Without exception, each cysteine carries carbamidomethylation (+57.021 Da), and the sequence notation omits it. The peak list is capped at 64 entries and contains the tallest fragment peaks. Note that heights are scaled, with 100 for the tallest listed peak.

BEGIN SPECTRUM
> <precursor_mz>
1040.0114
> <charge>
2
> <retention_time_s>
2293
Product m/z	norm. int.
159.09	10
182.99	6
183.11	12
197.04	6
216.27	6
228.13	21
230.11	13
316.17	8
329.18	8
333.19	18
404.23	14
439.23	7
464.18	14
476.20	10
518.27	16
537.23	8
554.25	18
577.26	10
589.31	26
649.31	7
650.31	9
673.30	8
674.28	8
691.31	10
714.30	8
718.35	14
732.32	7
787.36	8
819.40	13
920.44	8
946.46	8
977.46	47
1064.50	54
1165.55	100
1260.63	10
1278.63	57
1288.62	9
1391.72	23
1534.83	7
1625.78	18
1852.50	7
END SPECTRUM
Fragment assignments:
920.44	y7
1260.63	y10
464.18	b4
577.26	b5
819.40	b7
1288.62	b11
Assignment: DNFSLLENILEDMNQRK
Conf.: tentative

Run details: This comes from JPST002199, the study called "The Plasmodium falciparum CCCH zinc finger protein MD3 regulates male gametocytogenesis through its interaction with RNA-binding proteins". Conditions of this sample: organism: Plasmodium falciparum. Protein cleavage by trypsin. Peptide fragmentation: HCD.